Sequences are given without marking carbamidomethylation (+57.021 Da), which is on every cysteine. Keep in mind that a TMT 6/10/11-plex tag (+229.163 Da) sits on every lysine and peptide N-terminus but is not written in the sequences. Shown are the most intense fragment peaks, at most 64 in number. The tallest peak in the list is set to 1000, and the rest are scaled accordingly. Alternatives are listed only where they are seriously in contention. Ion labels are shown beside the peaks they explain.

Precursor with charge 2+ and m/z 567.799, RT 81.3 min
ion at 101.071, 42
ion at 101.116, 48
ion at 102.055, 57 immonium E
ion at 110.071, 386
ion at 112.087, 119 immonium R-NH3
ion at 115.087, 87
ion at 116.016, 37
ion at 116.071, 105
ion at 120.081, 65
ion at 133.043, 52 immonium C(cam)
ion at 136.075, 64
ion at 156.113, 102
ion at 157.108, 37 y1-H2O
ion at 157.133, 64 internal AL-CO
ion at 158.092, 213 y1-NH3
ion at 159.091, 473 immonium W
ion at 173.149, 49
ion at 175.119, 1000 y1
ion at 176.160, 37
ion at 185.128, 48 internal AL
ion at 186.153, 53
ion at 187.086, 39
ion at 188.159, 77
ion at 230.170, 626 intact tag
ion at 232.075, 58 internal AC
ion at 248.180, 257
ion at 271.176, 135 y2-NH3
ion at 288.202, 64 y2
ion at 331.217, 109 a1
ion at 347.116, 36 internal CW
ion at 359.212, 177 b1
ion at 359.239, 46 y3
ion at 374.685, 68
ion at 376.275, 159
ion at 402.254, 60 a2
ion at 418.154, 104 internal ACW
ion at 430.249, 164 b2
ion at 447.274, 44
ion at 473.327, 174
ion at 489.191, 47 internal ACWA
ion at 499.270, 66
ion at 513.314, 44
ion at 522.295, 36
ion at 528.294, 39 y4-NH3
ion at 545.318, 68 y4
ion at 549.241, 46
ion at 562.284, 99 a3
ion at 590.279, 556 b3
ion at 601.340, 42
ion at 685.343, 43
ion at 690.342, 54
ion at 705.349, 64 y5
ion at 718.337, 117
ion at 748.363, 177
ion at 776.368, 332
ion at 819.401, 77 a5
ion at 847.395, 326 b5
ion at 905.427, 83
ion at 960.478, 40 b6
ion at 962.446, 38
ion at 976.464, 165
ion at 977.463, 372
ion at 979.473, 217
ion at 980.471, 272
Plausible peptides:
  EACWALR (confidence 99%)
Theoretical neutral mass: 1133.5855 Da; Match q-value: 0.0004; Species: Mus musculus; Precursor neutral mass: 1133.583 Da

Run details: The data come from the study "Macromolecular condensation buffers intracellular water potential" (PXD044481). This one is from Mus musculus. Sample conditions: material: primary lung fibroblasts; tmt channels: control, hypoosmotic, hyperosmotic, low temperature, high temperature (duplicates) mixed in one run. The enzyme used for digestion was trypsin. Mass spectrometer Q Exactive, fragmentation HCD.